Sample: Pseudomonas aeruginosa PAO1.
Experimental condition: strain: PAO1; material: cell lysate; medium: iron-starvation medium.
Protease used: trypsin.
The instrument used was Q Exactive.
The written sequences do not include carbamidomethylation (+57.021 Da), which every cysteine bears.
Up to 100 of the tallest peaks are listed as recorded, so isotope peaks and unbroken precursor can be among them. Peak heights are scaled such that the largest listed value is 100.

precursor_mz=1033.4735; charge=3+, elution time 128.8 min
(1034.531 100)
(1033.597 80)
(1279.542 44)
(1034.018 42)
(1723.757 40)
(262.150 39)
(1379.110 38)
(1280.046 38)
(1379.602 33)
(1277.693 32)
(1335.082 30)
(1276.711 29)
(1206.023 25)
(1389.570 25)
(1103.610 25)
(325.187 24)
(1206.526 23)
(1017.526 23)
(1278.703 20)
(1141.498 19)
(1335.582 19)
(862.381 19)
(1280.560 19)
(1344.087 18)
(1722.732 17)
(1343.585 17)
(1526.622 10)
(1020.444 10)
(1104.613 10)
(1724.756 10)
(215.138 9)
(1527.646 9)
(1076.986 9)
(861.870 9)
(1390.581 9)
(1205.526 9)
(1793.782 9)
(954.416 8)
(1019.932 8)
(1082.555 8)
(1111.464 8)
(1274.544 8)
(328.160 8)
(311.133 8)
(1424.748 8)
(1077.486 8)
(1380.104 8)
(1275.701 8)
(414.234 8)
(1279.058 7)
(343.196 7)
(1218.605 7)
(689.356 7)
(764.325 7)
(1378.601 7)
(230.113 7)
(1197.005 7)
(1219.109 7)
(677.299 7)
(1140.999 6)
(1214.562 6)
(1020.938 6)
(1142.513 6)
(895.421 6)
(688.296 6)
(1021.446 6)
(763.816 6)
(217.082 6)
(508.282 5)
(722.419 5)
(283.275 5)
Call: ITQAQFEELMNAPVHDYSEFANWDSR - 0.99
Modified residues: none
Molecular formula: C137H196N36O45S
Matched intensity: 23%
Cleavages seen: 16 of 25
Source protein: LPS biosynthesis protein WbpG (wbpG, Q9HZ78)
Residues: 329-354
Observed mass: 3097.399 Da
Identified fragments:
- 215.14: b2
- 262.15: y2
- 325.19: b3-H2O
- 328.16: int(QAQ)
- 343.20: b3
- 414.23: b4
- 677.30: y5
- 689.36: b6
- 763.82: y12++
- 764.33: y12++ isotope
- 861.87: y14++
- 954.42: y16++
- 1019.93: y17++
- 1111.46: y9
- 1141.00: y19++
- 1197.01: y20-NH3++
- 1205.53: y20++
- 1274.54: y10
- 1279.06: y21++
- 1378.60: y23++
- 1389.57: y11
- 1390.58: y11 isotope
- 1526.62: y12
- 1722.73: y14
- 1793.78: y15